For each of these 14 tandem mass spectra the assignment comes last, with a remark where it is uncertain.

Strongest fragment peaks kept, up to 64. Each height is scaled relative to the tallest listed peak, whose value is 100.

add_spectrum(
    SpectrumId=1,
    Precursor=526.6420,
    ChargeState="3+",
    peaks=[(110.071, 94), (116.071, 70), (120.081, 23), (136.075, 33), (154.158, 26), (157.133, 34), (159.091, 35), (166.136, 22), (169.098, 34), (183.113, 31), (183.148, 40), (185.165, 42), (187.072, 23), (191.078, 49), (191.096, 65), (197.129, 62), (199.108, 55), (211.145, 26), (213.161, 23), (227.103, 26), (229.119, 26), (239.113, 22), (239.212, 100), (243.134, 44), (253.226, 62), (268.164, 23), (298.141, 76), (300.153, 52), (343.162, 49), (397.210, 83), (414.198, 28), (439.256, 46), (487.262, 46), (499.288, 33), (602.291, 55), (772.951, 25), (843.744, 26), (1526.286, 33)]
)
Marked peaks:
116.07: y1
169.10: y2-H2O
199.11: b2
Interpretation: TPIGTALPELLATLAP (uncertain)

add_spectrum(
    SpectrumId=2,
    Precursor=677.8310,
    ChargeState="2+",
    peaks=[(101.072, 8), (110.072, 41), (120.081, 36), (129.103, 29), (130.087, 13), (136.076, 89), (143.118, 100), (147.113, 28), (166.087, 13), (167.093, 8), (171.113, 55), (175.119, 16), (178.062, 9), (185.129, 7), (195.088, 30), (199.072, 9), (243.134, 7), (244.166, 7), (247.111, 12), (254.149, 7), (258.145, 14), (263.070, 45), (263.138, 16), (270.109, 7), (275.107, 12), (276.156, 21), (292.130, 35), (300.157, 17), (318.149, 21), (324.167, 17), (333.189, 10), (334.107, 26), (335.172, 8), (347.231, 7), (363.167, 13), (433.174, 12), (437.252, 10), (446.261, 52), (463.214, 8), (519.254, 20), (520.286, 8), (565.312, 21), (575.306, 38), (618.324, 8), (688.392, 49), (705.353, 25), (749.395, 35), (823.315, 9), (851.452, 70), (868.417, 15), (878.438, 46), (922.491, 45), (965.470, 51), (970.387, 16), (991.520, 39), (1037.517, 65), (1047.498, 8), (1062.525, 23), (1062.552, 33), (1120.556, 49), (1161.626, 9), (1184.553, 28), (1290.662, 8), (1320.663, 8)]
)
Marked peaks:
129.10: y1-H2O
130.09: y1-NH3
136.08: imm. Y
143.12: a2
147.11: y1
171.11: b2
243.13: int LE
247.11: int VM(+15.99)
254.15: b3-CH4SO
258.15: y2-H2O
263.07: int M(+15.99)D
276.16: y2
300.16: int LEG
318.15: b3
334.11: int M(+15.99)DA
433.17: b4
446.26: y4
575.31: y5
688.39: y6
851.45: y7
922.49: y8
1037.52: y9
1120.56: y10-CH4SO
1184.55: y10
Interpretation: AVM(+15.99)DAYLEGLEK (secure)
Modifications: oxidation on M3

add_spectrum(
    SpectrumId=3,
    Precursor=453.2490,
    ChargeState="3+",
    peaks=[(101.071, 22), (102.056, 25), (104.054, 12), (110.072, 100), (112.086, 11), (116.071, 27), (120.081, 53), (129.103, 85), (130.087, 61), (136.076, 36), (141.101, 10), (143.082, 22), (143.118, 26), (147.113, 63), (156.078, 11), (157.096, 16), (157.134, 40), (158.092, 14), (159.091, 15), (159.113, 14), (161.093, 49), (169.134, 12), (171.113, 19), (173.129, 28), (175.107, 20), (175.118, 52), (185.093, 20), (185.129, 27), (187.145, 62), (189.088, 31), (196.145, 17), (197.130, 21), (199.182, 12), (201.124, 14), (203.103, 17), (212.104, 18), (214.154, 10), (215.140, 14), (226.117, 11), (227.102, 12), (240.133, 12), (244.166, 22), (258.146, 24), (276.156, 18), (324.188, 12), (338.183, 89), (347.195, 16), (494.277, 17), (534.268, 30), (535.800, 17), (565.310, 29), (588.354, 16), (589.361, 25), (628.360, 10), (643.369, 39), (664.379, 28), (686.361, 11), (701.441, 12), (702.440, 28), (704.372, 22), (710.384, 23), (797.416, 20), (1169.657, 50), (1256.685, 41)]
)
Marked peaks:
102.06: imm. E
112.09: imm. R-NH3
129.10: y1-H2O
130.09: y1-NH3
147.11: y1
161.09: a2
189.09: b2
258.15: y2-H2O
276.16: y2
347.20: y3
535.80: y9++
1169.66: y10
1256.69: y11
Interpretation: TSVDRIPEIAEK (secure)
Modifications: none

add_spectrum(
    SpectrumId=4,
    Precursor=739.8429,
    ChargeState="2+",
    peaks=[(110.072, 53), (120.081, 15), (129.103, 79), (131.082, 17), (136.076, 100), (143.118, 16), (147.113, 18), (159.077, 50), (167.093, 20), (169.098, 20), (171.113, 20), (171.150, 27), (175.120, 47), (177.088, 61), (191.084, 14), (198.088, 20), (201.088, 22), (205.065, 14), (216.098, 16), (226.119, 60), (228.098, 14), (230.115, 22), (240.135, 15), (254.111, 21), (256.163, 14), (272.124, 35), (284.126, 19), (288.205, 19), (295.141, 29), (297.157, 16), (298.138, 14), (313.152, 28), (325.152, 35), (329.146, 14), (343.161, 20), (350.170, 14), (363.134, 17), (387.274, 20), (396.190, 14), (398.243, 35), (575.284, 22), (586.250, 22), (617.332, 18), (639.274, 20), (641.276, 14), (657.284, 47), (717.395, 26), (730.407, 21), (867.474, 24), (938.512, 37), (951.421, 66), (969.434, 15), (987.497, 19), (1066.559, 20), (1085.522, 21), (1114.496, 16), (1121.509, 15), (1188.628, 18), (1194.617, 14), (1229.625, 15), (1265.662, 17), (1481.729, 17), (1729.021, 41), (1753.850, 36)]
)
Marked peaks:
136.08: imm. Y
159.08: y2-H2O
177.09: y2
201.09: b2
226.12: int GAP
230.12: y3-H2O
254.11: b3-H2O
272.12: b3
295.14: int PQS-H2O
297.16: int APQ
313.15: int PQS
325.15: b4-H2O
329.15: int AAAD
343.16: b4
350.17: int SYV
396.19: b5-H2O
575.28: int PQSYV
586.25: b7
639.27: b8-H2O
657.28: b8
951.42: b11-H2O
969.43: b11
1114.50: b12-H2O
Interpretation: EAAAADGAPQSYVASA (probable)
Modifications: none

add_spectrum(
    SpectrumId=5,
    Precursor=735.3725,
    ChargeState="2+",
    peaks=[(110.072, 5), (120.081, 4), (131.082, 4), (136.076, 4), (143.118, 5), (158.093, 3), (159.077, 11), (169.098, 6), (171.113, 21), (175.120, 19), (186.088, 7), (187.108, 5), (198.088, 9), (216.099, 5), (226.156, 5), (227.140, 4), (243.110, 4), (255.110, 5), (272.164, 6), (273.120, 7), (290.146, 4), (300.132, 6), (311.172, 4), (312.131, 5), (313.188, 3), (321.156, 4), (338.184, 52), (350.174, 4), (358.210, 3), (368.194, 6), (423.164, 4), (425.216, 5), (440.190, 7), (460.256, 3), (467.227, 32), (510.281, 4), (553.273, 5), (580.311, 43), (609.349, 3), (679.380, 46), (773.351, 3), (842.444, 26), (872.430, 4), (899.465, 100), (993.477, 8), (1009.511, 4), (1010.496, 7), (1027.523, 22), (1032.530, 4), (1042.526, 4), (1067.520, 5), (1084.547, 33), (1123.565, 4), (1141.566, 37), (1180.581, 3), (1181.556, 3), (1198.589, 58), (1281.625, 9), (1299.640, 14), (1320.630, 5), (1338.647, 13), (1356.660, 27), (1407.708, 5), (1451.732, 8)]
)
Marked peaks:
131.08: int GT-CO
136.08: imm. Y
143.12: a2
158.09: y1-NH3
159.08: int GT
171.11: b2
175.12: y1
186.09: int GQ
198.09: int GTG-H2O
216.10: int GTG
243.11: int GGQ
272.16: b3
273.12: int GTGG
300.13: int GGGQ
311.17: b4-H2O
321.16: y2-NH3
338.18: y2
368.19: b5-H2O
425.22: b6-H2O
467.23: y3
553.27: b7-H2O
580.31: y4
679.38: y5
842.44: y6
872.43: b10-H2O
899.47: y7
1009.51: y8-H2O
1010.50: y8-NH3
1027.52: y8
1067.52: y9-NH3
1084.55: y9
1123.57: y10-H2O
1141.57: y10
1180.58: y11-H2O
1181.56: y11-NH3
1198.59: y11
1281.63: y12-H2O
1299.64: y12
1338.65: y13-H2O
1356.66: y13
Interpretation: IGTGGGQGYVIEYR (secure)
Modifications: none

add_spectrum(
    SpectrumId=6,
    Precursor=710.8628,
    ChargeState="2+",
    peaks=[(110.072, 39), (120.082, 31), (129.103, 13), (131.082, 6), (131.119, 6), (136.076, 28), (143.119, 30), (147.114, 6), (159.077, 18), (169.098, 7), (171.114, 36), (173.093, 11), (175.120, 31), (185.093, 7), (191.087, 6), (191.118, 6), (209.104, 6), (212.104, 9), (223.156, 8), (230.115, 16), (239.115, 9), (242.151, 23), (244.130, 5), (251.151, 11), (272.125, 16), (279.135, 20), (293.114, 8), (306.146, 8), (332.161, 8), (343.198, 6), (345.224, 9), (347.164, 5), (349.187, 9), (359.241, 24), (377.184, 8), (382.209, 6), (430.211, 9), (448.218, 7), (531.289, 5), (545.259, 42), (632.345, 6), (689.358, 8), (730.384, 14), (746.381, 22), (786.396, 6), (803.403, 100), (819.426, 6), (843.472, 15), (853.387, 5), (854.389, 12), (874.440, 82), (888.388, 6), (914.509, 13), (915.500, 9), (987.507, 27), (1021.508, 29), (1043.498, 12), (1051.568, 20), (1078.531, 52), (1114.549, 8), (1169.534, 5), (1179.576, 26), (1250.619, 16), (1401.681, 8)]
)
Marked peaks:
120.08: imm. F
131.08: int TG-CO
143.12: a2
159.08: int TG
171.11: b2
173.09: int AT
175.12: y1
212.10: int ATG-H2O
230.12: int ATG
242.15: b3
306.15: int TGF
343.20: b4
359.24: y3
377.18: int ATGF
382.21: b5-H2O
531.29: y5
689.36: y7
746.38: y8
803.40: y9
874.44: y10
1021.51: y11
1078.53: y12
1179.58: y13
1250.62: y14
Interpretation: AVATGFAGGGTGDALR (secure)
Modifications: none

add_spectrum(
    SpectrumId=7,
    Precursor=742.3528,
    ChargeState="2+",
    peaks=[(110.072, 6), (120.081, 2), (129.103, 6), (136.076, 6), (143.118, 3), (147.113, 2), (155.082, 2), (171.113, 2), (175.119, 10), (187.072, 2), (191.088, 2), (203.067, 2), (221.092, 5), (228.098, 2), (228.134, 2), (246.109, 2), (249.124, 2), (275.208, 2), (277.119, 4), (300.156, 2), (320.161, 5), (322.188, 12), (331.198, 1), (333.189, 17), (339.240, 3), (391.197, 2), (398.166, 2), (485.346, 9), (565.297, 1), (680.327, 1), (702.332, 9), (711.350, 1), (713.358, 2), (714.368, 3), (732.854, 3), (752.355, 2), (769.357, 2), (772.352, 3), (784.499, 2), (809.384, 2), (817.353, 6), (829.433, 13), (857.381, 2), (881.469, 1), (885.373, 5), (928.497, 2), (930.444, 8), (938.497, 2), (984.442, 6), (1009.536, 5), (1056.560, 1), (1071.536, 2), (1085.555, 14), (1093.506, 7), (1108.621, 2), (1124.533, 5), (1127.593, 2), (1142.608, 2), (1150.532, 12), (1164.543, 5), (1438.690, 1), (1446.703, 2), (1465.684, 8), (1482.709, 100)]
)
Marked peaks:
110.07: imm. H
120.08: imm. F
136.08: imm. Y
175.12: y1
221.09: b2
228.13: int GVA
320.16: b3
322.19: y2
391.20: b4
702.33: y6
817.35: y7
930.44: y8
1093.51: y9
1164.54: y10
Interpretation: YGVAYLDGHADFR (secure)
Modifications: none

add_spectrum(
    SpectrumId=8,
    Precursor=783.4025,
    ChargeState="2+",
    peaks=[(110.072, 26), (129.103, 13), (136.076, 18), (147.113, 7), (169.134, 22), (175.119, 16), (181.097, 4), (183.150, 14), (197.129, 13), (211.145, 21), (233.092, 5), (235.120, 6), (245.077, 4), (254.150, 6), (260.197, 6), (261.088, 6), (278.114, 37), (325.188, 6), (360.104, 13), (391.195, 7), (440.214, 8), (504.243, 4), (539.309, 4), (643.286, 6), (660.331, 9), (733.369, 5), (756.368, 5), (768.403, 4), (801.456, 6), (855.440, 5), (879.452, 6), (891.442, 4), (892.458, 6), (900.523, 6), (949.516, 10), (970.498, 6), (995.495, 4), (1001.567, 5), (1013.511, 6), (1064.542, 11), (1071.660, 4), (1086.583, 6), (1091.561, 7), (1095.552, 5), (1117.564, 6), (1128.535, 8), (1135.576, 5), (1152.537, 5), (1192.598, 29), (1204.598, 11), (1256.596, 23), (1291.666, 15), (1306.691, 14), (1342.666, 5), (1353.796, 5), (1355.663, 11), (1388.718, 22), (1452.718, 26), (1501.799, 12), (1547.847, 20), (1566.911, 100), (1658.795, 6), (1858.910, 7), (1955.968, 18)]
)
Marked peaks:
175.12: y1
183.15: a2
211.15: b2
768.40: y6
855.44: y7
949.52: y9-CH4SO
995.50: y9-H2O
1013.51: y9
1064.54: y10-CH4SO
1128.54: y10
1135.58: y11-CH4SO
1192.60: y12-CH4SO
1256.60: y12
1291.67: y13-CH4SO
1355.66: y13
1388.72: y14-CH4SO
1452.72: y14
Interpretation: IPVGADGTSSFLVM(+15.99)R (secure)
Modifications: oxidation on M14

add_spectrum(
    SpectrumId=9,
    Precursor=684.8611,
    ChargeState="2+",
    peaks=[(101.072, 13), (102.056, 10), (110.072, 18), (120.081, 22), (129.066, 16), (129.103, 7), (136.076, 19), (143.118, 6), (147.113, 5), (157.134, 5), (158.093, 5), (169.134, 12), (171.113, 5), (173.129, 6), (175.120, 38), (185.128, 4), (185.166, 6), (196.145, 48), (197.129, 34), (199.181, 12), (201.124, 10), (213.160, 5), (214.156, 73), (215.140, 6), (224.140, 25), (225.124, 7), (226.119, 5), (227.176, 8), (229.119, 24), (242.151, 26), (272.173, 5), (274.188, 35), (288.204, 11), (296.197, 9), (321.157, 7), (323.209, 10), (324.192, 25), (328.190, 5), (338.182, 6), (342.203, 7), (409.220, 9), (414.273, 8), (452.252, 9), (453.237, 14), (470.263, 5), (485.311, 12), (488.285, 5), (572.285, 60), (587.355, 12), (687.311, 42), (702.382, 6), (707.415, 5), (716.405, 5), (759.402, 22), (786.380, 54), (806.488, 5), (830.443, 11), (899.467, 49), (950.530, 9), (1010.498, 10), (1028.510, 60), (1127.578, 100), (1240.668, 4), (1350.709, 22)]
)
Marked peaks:
101.07: a1
102.06: imm. E
136.08: imm. Y
158.09: y1-NH3
175.12: y1
185.17: int IV-CO
201.12: int VE-CO
213.16: int IV
214.16: a2
224.14: b2-H2O
225.12: b2-NH3
229.12: int VE
242.15: b2
321.16: y2-NH3
323.21: b3-H2O
324.19: b3-NH3
328.19: int LVD
338.18: y2
342.20: int IVE
409.22: y3
452.25: b4-H2O
453.24: b4-NH3
470.26: b4
572.29: y4
687.31: y5
786.38: y6
899.47: y7
1010.50: y8-H2O
1028.51: y8
1127.58: y9
1240.67: y10
Interpretation: QIVELVDYAYR (secure)
Modifications: none

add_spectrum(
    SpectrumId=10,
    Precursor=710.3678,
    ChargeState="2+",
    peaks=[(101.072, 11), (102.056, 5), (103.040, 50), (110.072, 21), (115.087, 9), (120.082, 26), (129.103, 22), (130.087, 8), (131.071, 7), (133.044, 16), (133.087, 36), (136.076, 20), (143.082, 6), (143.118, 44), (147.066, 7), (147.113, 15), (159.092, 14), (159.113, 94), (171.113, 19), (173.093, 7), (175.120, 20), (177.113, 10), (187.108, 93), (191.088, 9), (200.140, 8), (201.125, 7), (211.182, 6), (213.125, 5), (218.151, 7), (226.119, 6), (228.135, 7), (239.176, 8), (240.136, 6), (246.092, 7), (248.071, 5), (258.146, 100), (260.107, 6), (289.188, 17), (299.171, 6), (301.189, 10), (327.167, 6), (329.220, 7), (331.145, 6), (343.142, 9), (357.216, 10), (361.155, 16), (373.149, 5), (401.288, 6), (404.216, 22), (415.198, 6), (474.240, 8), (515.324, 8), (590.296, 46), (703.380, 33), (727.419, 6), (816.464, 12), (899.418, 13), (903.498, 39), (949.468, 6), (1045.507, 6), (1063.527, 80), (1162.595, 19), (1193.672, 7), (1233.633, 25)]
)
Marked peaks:
115.09: int AA-CO
129.10: y1-H2O
130.09: y1-NH3
133.04: imm. C(cam)
143.08: int AA
143.12: int VA-CO
147.11: y1
159.09: imm. W
159.11: a2
171.11: int VA
187.11: b2
200.14: y2-H2O
201.13: y2-NH3
218.15: y2
240.14: b3-H2O
248.07: int C(+57.02)S
258.15: b3
260.11: int VC(+57.02)
289.19: y3
329.22: a4
331.15: int AVC(+57.02)
343.14: int C(+57.02)SL-H2O
357.22: b4
361.16: int C(+57.02)SL
373.15: int WDA
404.22: y4
415.20: int LWD
474.24: int C(+57.02)SLL
590.30: y5
703.38: y6
816.46: y7
903.50: y8
1063.53: y9
1162.60: y10
1233.63: y11
Interpretation: SVAVC(+57.02)SLLWDAAK (secure)
Modifications: carbamidomethylation on C5

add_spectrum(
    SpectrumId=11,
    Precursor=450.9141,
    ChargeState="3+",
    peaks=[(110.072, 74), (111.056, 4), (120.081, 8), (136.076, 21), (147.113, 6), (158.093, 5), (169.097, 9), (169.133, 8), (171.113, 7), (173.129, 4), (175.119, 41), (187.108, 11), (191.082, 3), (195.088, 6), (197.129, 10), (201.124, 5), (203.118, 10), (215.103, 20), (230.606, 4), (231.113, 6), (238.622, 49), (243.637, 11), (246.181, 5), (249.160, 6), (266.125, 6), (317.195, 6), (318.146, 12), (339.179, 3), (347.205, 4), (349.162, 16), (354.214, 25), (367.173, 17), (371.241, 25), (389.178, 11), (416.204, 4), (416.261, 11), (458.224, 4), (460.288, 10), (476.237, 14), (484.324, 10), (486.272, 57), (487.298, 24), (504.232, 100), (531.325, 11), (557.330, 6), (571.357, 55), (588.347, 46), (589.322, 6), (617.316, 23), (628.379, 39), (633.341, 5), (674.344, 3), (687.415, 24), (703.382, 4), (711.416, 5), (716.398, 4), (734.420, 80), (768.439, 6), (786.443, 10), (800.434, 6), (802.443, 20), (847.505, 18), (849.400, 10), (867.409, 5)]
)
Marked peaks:
110.07: imm. H
136.08: imm. Y
158.09: y1-NH3
169.13: int PV-CO
173.13: int SL-CO
175.12: y1
195.09: b2
197.13: int PV
201.12: int SL
266.13: b3
339.18: a4
349.16: b4-H2O
354.21: y3-NH3
367.17: b4
371.24: y3
476.24: a5
484.32: y4
504.23: b5
571.36: y5
589.32: a6
617.32: b6
734.42: y6
847.51: y7
849.40: b8-H2O
867.41: b8
Interpretation: HGATHLYSLPVR (secure)
Modifications: none

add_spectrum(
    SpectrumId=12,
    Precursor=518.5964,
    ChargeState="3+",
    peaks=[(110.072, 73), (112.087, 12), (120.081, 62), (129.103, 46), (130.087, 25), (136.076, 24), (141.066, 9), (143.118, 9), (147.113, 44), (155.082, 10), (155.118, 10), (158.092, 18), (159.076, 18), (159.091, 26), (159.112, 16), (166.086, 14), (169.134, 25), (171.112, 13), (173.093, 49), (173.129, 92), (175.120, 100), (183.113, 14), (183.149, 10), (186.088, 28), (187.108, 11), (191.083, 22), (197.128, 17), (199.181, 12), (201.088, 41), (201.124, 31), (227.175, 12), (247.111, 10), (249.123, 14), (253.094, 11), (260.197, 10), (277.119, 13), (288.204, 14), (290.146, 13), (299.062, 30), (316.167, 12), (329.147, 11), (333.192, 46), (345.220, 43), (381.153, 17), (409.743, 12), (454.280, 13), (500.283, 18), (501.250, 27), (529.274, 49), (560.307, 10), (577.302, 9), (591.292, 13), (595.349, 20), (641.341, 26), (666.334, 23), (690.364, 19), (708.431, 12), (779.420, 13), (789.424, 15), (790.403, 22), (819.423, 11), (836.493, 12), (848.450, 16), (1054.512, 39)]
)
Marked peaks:
110.07: imm. H
112.09: imm. R-NH3
158.09: y1-NH3
173.13: a2
175.12: y1
183.11: b2-H2O
201.12: b2
529.27: y4
666.33: y5
779.42: y6
1054.51: y9
Interpretation: TVAEVSGMLHPQER (secure)
Modifications: none

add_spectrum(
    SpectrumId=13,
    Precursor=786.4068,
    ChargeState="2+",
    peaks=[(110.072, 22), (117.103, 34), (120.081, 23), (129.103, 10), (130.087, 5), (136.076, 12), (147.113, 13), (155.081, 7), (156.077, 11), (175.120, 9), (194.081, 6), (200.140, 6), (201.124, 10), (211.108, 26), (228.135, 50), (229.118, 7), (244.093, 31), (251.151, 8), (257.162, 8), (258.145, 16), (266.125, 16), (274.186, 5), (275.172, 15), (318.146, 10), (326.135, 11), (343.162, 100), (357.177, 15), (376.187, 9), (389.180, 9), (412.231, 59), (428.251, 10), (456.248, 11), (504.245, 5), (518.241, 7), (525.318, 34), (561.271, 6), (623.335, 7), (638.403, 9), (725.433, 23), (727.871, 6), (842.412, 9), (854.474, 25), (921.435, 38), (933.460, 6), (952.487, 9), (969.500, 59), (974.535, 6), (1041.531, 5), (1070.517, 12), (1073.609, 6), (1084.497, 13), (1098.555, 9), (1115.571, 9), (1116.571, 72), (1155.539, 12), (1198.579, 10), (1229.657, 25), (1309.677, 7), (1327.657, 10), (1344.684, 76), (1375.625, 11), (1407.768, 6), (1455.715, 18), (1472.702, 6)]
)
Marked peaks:
110.07: imm. H
120.08: imm. F
129.10: y1-H2O
130.09: y1-NH3
147.11: y1
200.14: a2
201.12: int SI
211.11: b2-NH3
228.14: b2
229.12: int DL
244.09: int QD
251.15: int LH
257.16: y2-H2O
258.15: y2-NH3
266.13: int HQ
275.17: y2
326.14: b3-NH3
343.16: b3
357.18: int QDL
376.19: int DLF
412.23: y3
428.25: a4
456.25: b4
504.25: int QDLF
525.32: y4
638.40: y5
725.43: y6
727.87: y12-H2O++
854.47: y7
969.50: y8
1098.56: y9-H2O
1116.57: y9
1229.66: y10
1327.66: y11-NH3
1344.68: y11
1455.72: y12-NH3
Interpretation: VQDLFDESILHQK (secure)
Modifications: none

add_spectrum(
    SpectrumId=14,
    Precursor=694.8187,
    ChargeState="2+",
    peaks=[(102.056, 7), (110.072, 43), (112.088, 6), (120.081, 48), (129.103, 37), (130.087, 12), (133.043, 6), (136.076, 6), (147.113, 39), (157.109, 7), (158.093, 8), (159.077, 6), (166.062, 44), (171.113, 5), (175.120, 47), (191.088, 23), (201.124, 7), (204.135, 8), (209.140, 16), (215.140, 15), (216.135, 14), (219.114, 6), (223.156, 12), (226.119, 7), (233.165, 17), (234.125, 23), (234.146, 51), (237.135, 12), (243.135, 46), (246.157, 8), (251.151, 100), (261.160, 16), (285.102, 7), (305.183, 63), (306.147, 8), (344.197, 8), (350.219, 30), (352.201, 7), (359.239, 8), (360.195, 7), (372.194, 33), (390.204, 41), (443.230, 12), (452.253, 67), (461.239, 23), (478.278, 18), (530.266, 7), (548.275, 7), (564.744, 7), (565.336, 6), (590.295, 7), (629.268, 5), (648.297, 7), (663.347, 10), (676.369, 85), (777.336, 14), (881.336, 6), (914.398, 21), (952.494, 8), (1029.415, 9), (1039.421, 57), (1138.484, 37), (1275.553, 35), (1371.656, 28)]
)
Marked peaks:
102.06: imm. E
110.07: imm. H
129.10: y1-H2O
130.09: y1-NH3
133.04: imm. C(cam)
147.11: y1
223.16: a2
251.15: b2
350.22: b3
443.23: y4-H2O
461.24: y4
629.27: y11-H2O++
881.34: y7
1039.42: y9
1138.48: y10
1275.55: y11
Interpretation: IHVSAC(+57.02)MENAEK (secure)
Modifications: carbamidomethylation on C6

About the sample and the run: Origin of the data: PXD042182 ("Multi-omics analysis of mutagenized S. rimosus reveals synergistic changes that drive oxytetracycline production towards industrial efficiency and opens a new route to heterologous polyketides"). The biological source of the sample is Streptomyces rimosus subsp. rimosus. Enzymatic digestion was performed using trypsin. These spectra were measured on Q Exactive HF. Where isotope peaks gave a fragment's charge, it was converted to its singly charged m/z.